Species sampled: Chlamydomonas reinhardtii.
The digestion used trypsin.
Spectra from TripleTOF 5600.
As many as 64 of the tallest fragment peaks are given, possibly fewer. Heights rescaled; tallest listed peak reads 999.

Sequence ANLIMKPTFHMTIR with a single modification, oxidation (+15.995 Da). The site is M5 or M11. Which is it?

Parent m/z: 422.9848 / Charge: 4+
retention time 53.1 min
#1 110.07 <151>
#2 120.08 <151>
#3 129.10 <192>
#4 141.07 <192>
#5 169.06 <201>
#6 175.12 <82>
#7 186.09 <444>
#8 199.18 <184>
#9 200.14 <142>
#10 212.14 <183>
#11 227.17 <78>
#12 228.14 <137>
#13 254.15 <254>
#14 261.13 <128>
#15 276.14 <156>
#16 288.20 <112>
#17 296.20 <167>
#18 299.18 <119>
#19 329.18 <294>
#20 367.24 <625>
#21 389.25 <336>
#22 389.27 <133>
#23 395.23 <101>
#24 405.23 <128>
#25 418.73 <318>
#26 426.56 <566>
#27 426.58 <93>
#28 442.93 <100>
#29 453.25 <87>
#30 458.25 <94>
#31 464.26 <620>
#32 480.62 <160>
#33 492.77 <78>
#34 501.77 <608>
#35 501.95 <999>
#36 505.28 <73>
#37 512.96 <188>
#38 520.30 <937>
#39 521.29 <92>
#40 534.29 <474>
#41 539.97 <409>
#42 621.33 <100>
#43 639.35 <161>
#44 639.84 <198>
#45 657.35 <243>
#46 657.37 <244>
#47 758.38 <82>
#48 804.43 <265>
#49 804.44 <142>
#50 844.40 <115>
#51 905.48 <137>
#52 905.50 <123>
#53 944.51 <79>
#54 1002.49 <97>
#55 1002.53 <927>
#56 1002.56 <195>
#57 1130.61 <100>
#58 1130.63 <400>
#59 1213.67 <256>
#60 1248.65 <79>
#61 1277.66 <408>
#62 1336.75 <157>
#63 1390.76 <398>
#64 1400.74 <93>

M5, not M11, is consistent with y8++ at 501.77, y4 at 520.30 and y8 at 1002.53. The modification sits at M5, so the peptide is ANLIM[Oxidation]KPTFHMTIR.

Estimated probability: 0.99
Peak identities:
175.12: y1
288.20: y2
389.25: y3
520.30: y4
657.35: y5
329.18: y5++
804.43: y6
905.48: y7
453.25: y7++
1002.53: y8
501.77: y8++
1130.61: y9
1277.66: y10
426.56: y10+++
1390.76: y11
464.26: y11+++
501.95: y12+++
539.97: y13+++
405.23: y13++++
186.09: b2
299.18: b3
639.35: y5-H2O
492.77: y8-H2O++
169.06: b2-NH3
395.23: b4-NH3
418.73: precursor-NH3++++
200.14: internal-NL-CO
228.14: internal-NL
261.13: internal-IM[Oxidation]
110.07: imm(H)
120.08: imm(F)